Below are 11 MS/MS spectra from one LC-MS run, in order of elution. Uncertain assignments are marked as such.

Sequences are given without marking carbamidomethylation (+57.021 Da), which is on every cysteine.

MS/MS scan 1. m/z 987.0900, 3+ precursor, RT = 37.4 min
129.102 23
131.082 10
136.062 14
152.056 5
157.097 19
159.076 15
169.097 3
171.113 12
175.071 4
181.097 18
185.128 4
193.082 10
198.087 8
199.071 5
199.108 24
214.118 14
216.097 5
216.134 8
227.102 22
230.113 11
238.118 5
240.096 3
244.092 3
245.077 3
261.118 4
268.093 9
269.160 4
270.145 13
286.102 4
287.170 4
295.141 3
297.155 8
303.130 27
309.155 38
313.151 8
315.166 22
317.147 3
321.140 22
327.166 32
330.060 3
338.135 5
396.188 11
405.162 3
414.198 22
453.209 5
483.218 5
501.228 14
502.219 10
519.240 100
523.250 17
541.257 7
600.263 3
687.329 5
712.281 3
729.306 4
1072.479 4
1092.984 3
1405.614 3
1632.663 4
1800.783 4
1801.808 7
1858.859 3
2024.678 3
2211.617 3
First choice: GVGTPEPTNSAEEPEHAANGSAS[Phospho]PAPTQSS selected as M+2
Confidence: 0.75
Could also be: GVGTPEPTNSAEEPEHAANGS[Phospho]ASPAPTQSS selected as M+2, 0.10
The doubt is over which residue is modified.
Assigned peaks (top candidate):
- 193.082: y2
- 321.140: y3
- 519.240: y5
- 687.329: y7
- 157.097: b2
- 214.118: b3
- 315.166: b4
- 541.257: b6
- 175.071: y2-H2O
- 303.130: y3-H2O
- 405.162: y4-NH3
- 501.228: y5-H2O
- 502.219: y5-NH3
- 297.155: b4-H2O
- 523.250: b6-H2O
- 129.102: a2
- 287.170: a4
- 131.082: GT-CO internal
- 159.076: GT internal
- 169.097: PA internal
- 171.113: TP-CO internal
- 181.097: TP-H2O internal
- 198.087: TN-H2O internal
- 199.108: TP internal
- 216.097: TN internal
- 227.102: PE internal
- 230.113: TQ internal
- 270.145: APT internal
- 295.141: PTN-H2O internal
- 309.155: PTQ-H2O internal
- 313.151: PTN internal
- 317.147: TQS internal
- 327.166: PTQ internal
- 414.198: PTQS internal
- 600.263: PTNSAE internal

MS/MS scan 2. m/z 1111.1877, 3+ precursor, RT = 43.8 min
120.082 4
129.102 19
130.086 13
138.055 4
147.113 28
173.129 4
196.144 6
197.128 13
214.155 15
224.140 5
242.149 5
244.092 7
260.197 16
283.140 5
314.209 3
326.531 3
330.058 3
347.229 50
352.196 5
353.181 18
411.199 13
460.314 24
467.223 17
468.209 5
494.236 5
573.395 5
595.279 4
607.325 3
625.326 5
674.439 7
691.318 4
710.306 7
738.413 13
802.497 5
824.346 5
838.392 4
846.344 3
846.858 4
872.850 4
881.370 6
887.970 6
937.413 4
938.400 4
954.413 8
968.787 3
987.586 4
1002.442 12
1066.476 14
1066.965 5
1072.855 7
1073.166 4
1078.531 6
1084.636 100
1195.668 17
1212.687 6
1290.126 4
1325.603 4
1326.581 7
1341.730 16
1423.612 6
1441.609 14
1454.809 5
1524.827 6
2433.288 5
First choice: QLQDQDKDKEDDGGHS[Phospho]LEQPGQQTLISLK selected as M+1
Confidence: 0.99
Modifications: phosphorylation on S16
Calculated mass: 3329.5413 Da
Matched intensity: 75%
Source protein: Lymphocyte-specific protein 1 (Lsp1, P19973)
Protein's organism: Mus musculus
Assigned peaks:
- 147.113: y1
- 260.197: y2
- 347.229: y3
- 460.314: y4
- 573.395: y5
- 674.439: y6
- 802.497: y7
- 987.586: y9
- 1084.636: y10
- 1212.687: y11
- 1341.730: y12
- 1454.809: y13
- 242.149: b2
- 129.102: y1-H2O
- 130.086: y1-NH3
- 1195.668: y11-NH3
- 887.970: y17-H3PO4++
- 224.140: b2-H2O
- 352.196: b3-H2O
- 353.181: b3-NH3
- 467.223: b4-H2O
- 468.209: b4-NH3
- 595.279: b5-H2O
- 710.306: b6-H2O
- 838.392: b7-H2O
- 954.413: b8-NH3
- 1325.603: b11-H2O
- 1326.581: b11-NH3
- 1441.609: b12-NH3
- 846.858: b15-NH3++
- 214.155: a2
- 244.092: QD internal
- 283.140: QPG internal
- 314.209: LIS internal
- 411.199: QPGQ internal
- 625.326: PGQQTL internal

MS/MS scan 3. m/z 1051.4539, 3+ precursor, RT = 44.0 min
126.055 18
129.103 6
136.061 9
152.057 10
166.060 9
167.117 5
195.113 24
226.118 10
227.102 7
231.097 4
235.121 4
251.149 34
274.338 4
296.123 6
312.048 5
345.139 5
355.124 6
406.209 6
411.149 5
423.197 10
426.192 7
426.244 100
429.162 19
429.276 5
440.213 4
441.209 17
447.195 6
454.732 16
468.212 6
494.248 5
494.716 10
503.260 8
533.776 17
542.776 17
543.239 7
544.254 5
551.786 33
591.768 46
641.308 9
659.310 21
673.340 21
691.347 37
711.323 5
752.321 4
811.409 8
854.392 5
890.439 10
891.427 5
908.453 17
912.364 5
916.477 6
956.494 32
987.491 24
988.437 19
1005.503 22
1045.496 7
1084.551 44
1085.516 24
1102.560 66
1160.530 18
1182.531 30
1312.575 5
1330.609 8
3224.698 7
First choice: IHPQSQPQEDTS[Phospho]PES[Phospho]DIPPPPNSSPPGR selected as M+1
Confidence: 0.65
Could also be: IHPQSQPQEDTS[Phospho]PESDIPPPPNSS[Phospho]PPGR selected as M+1, 0.10; IHPQSQPQEDT[Phospho]SPES[Phospho]DIPPPPNSSPPGR selected as M+1, 0.05
The doubt is over which residue is modified.
Assigned peaks (top candidate):
- 426.244: y4
- 811.409: y8
- 406.209: y8++
- 908.453: y9
- 454.732: y9++
- 1005.503: y10
- 503.260: y10++
- 1102.560: y11
- 551.786: y11++
- 251.149: b2
- 691.347: b6
- 916.477: b8
- 1045.496: b9
- 1160.530: b10
- 890.439: y9-H2O
- 891.427: y9-NH3
- 987.491: y10-H2O
- 494.248: y10-H2O++
- 1084.551: y11-H2O
- 1085.516: y11-NH3
- 542.776: y11-H2O++
- 673.340: b6-H2O
- 1330.609: b12-H3PO4
- 167.117: PP-CO internal
- 195.113: PP internal
- 226.118: PQ internal
- 227.102: PE internal
- 441.209: PQSQ internal

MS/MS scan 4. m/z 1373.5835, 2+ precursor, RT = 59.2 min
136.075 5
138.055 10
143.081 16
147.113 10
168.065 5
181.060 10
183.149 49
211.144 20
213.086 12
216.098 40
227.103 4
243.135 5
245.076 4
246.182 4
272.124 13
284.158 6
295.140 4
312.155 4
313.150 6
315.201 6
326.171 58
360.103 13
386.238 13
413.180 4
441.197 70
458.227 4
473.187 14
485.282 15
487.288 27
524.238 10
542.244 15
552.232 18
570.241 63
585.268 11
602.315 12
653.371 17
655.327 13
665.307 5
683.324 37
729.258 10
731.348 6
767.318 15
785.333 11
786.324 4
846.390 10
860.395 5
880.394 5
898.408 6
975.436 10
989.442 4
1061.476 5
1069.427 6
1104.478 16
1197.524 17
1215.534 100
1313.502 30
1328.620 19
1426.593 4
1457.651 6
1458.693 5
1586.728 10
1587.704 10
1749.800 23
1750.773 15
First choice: SQPIDDEIYEELPEEEEDTAS[Phospho]VK selected as M+1
Confidence: 0.99
Modifications: phosphorylation on S21
Calculated mass: 2744.1477 Da
Matched intensity: 72%
Source protein: Src kinase-associated phosphoprotein 2 (Skap2, Q3UND0)
Protein's organism: Mus musculus
Assigned peaks:
- 147.113: y1
- 246.182: y2
- 413.180: y3
- 585.268: y5
- 1313.502: y11
- 1426.593: y12
- 216.098: b2
- 313.150: b3
- 785.333: b7
- 898.408: b8
- 1061.476: b9
- 315.201: y3-H3PO4
- 386.238: y4-H3PO4
- 487.288: y5-H3PO4
- 602.315: y6-H3PO4
- 731.348: y7-H3PO4
- 860.395: y8-H3PO4
- 989.442: y9-H3PO4
- 1215.534: y11-H3PO4
- 1328.620: y12-H3PO4
- 1457.651: y13-H3PO4
- 1586.728: y14-H3PO4
- 295.140: b3-H2O
- 524.238: b5-NH3
- 767.318: b7-H2O
- 880.394: b8-H2O
- 183.149: PI-CO internal
- 211.144: PI internal
- 227.103: PE internal
- 243.135: EI internal
- 245.076: DE internal
- 326.171: PID internal
- 360.103: DDE internal
- 441.197: PIDD internal
- 473.187: IDDE internal
- 570.241: PIDDE internal
- 683.324: PIDDEI internal
- 729.258: PEEEED internal
- 136.075: imm(Y)

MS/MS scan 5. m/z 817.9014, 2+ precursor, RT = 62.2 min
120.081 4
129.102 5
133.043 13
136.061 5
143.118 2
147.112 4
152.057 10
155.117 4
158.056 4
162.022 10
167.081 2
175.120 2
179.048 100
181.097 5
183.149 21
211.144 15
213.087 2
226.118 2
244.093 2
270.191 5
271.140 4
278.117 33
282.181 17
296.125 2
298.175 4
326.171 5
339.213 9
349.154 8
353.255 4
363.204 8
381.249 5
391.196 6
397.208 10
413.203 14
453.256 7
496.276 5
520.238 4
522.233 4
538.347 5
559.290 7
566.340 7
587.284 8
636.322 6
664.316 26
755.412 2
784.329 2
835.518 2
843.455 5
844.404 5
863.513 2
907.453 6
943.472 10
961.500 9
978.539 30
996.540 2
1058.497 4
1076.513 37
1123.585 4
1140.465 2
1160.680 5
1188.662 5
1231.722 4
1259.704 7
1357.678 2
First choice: RLS[Phospho]NLPTVDPIAVC
Confidence: 0.99
Modifications: phosphorylation on S3
Calculated mass: 1633.7899 Da
Matched intensity: 74%
Source protein: Protein polybromo-1 (Pbrm1, Q8BSQ9)
Protein's organism: Mus musculus
Assigned peaks:
- 179.048: y1
- 278.117: y2
- 349.154: y3
- 559.290: y5
- 270.191: b2
- 664.316: b5
- 1076.513: b9
- 587.284: b10++
- 1357.678: b12
- 339.213: b3-H3PO4
- 453.256: b4-H3PO4
- 566.340: b5-H3PO4
- 844.404: b7-H2O
- 863.513: b8-H3PO4
- 943.472: b8-H2O
- 978.539: b9-H3PO4
- 1058.497: b9-H2O
- 1188.662: b11-H3PO4
- 1259.704: b12-H3PO4
- 636.322: a5
- 183.149: LP-CO internal
- 211.144: LP internal
- 213.087: DP internal
- 282.181: PIA internal
- 298.175: PTV internal
- 326.171: DPI internal
- 381.249: PIAV internal
- 397.208: DPIA internal
- 413.203: PTVD internal
- 133.043: imm(C(cam))

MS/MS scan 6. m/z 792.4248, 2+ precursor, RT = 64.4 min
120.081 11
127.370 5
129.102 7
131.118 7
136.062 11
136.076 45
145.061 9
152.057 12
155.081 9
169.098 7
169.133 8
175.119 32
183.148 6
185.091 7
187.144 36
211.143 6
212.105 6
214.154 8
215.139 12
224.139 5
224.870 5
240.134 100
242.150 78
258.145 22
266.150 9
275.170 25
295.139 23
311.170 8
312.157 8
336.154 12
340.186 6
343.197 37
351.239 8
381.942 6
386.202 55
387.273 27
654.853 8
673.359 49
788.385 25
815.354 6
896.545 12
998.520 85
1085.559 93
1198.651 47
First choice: [Carbamyl]-TLQISPLDNGDLVR
Confidence: 0.90
Modifications: carbamylation on the N-terminus
Calculated mass: 1582.8315 Da
Matched intensity: 65%
Source protein: Tyrosine-protein phosphatase non-receptor type 6 (Ptpn6, P29351)
Protein's organism: Mus musculus
Assigned peaks:
- 175.119: y1
- 387.273: y3
- 673.359: y6
- 788.385: y7
- 998.520: y9
- 1085.559: y10
- 1198.651: y11
- 145.061: b1
- 258.145: b2
- 386.202: b3
- 654.853: y12-H2O++
- 240.134: b2-H2O
- 183.148: PL-CO internal
- 185.091: SP internal
- 211.143: PL internal
- 214.154: LQ-CO internal
- 242.150: LQ internal

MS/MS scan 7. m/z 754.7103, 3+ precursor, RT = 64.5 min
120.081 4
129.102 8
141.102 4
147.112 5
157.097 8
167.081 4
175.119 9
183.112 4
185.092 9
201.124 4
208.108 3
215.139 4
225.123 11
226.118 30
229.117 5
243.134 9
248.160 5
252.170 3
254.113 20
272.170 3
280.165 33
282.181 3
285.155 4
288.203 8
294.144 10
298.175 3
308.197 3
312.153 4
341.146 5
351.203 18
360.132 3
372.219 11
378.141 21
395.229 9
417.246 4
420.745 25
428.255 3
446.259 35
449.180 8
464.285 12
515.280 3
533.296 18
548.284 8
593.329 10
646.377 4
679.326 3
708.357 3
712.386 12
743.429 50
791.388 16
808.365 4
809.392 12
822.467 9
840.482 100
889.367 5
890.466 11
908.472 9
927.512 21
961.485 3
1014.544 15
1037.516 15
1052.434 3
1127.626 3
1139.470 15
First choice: S[Phospho]PLALEDTVELSSPPLSPTTK
Confidence: 0.99
Modifications: phosphorylation on S1
Calculated mass: 2261.1080 Da
Matched intensity: 73%
Source protein: Lymphocyte-specific protein 1 (Lsp1, P19973)
Protein's organism: Mus musculus
Assigned peaks:
- 147.112: y1
- 248.160: y2
- 446.259: y4
- 533.296: y5
- 646.377: y6
- 743.429: y7
- 372.219: y7++
- 840.482: y8
- 420.745: y8++
- 927.512: y9
- 1014.544: y10
- 1127.626: y11
- 378.141: b3
- 449.180: b4
- 129.102: y1-H2O
- 428.255: y4-H2O
- 515.280: y5-H2O
- 822.467: y8-H2O
- 167.081: b2-H3PO4
- 280.165: b3-H3PO4
- 360.132: b3-H2O
- 351.203: b4-H3PO4
- 464.285: b5-H3PO4
- 593.329: b6-H3PO4
- 708.357: b7-H3PO4
- 889.367: b8-H2O
- 908.472: b9-H3PO4
- 1037.516: b10-H3PO4
- 157.097: SP-CO internal
- 183.112: TV-H2O internal
- 185.092: SP internal
- 201.124: TV internal
- 215.139: LE-CO internal
- 225.123: LE-H2O internal
- 229.117: VE internal
- 243.134: LE internal
- 282.181: PLA internal
- 298.175: PLS internal
- 308.197: PPL internal
- 395.229: SPPL internal

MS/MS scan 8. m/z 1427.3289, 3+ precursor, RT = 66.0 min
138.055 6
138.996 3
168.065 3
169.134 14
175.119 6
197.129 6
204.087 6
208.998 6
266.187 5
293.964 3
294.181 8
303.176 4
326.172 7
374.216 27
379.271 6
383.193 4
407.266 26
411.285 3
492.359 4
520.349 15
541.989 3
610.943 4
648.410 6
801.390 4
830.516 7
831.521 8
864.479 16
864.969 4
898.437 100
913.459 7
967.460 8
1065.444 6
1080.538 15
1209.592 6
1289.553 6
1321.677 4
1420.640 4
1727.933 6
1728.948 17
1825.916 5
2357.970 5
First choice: EASS[Phospho]PPTHIQLQEEM[Oxidation]EPVEGPAPPVLIQLS[Phospho]PPNTDAGAR selected as M+1
Confidence: 0.45
Could also be: EAS[Phospho]SPPTHIQLQEEM[Oxidation]EPVEGPAPPVLIQLS[Phospho]PPNTDAGAR selected as M+1, 0.10
The doubt is over which residue is modified.
Assigned peaks (top candidate):
- 175.119: y1
- 303.176: y3
- 374.216: y4
- 801.390: y8
- 898.437: y9
- 1065.444: y10
- 1825.916: y17
- 913.459: y17++
- 967.460: y10-H3PO4
- 1080.538: y11-H3PO4
- 1289.553: y12-NH3
- 1321.677: y13-H3PO4
- 1727.933: y17-H3PO4
- 864.479: y17-H3PO4++
- 169.134: PV-CO internal
- 197.129: PV internal
- 294.181: PPV internal
- 326.172: EPV internal
- 383.193: PVEG internal
- 407.266: PPVL internal
- 520.349: PPVLI internal
- 648.410: PPVLIQ internal
- 1728.948: y17-H3PO4 M+1

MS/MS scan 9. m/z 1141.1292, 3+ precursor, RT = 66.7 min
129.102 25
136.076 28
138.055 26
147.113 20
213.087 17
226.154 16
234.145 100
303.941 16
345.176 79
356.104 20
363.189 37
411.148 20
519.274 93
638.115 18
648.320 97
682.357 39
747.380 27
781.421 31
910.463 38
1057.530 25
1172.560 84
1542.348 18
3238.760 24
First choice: IREPGEVEFDIEEDYT[Phospho]T[Phospho]DEDMVEGVESK selected as M+1
Confidence: 0.35
Could also be: IREPGEVEFDIEEDY[Phospho]TT[Phospho]DEDMVEGVESK selected as M+1, 0.30; IREPGEVEFDIEEDY[Phospho]T[Phospho]TDEDMVEGVESK selected as M+1, 0.25
The doubt is over which residue is modified.
Source protein: Histone lysine demethylase PHF8 (Phf8, Q80TJ7)
Protein's organism: Mus musculus
Assigned peaks (top candidate):
- 147.113: y1
- 234.145: y2
- 363.189: y3
- 519.274: y5
- 648.320: y6
- 747.380: y7
- 682.357: b6
- 781.421: b7
- 910.463: b8
- 1057.530: b9
- 1172.560: b10
- 129.102: y1-H2O
- 345.176: y3-H2O
- 136.076: imm(Y)

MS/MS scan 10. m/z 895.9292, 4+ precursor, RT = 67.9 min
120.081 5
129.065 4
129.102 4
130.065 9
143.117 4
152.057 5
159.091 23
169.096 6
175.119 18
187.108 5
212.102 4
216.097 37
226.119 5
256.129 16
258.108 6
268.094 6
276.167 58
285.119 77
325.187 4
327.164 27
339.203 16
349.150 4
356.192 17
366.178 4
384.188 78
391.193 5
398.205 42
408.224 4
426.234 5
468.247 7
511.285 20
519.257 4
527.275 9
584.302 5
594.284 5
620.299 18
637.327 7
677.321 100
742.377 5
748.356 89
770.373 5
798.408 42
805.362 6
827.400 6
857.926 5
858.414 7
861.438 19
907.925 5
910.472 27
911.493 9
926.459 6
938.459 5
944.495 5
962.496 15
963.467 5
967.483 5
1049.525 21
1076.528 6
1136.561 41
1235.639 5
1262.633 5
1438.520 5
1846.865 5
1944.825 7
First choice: SQS[Phospho]VPASTGLGWGPGLGTPLQEGSVSSTLAGTQDTR selected as M+1
Confidence: 0.55
Could also be: SQSVPAS[Phospho]TGLGWGPGLGTPLQEGSVSSTLAGTQDTR selected as M+1, 0.15; SQSVPAST[Phospho]GLGWGPGLGTPLQEGSVSSTLAGTQDTR selected as M+1, 0.05; SQSVPASTGLGWGPGLGT[Phospho]PLQEGSVSSTLAGTQDTR selected as M+1, 0.05
The doubt is over which residue is modified.
Source protein: Neurobeachin-like protein 2 (Nbeal2, Q6ZQA0)
Protein's organism: Mus musculus
Assigned peaks (top candidate):
- 175.119: y1
- 276.167: y2
- 391.193: y3
- 519.257: y4
- 620.299: y5
- 677.321: y6
- 748.356: y7
- 861.438: y8
- 962.496: y9
- 1049.525: y10
- 1136.561: y11
- 1235.639: y12
- 216.097: b2
- 285.119: b3-H3PO4
- 384.188: b4-H3PO4
- 910.472: b10-H3PO4
- 967.483: b11-H3PO4
- 129.065: AG internal
- 169.096: PA internal
- 187.108: SV internal
- 212.102: GPG internal
- 256.129: PAS internal
- 258.108: QE internal
- 325.187: GPGL internal
- 339.203: PLQ internal
- 426.234: PGLGT internal
- 468.247: PLQE internal
- 159.091: imm(W)

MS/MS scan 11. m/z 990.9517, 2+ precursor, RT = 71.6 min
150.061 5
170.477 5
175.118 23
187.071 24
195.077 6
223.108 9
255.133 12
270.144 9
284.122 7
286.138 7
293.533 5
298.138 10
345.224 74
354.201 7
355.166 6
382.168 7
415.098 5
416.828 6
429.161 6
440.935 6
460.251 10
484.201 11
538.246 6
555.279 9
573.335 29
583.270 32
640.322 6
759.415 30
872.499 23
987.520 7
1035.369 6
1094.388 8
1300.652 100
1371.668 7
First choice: GEVDS[Phospho]LPSEDLWLDGIR
Confidence: 0.99
Modifications: phosphorylation on S5
Calculated mass: 1979.8878 Da
Matched intensity: 70%
Source protein: Transmembrane protein 71 (Tmem71, Q149F5)
Protein's organism: Mus musculus
Assigned peaks:
- 175.118: y1
- 345.224: y3
- 460.251: y4
- 573.335: y5
- 759.415: y6
- 872.499: y7
- 987.520: y8
- 1300.652: y11
- 187.071: b2
- 286.138: b3
- 583.270: b6-H3PO4
- 429.161: PSED internal

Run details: Derived from Mus musculus. The sample: material: CD11b+ myeloid bone marrow cells; genotype: Ptpn11 D61G heterozygous; time: 2 h; medium: serum-free medium; extract: TiO2-enriched phosphopeptides. Proteolytic enzyme: trypsin. Note that the instrument was Q Exactive.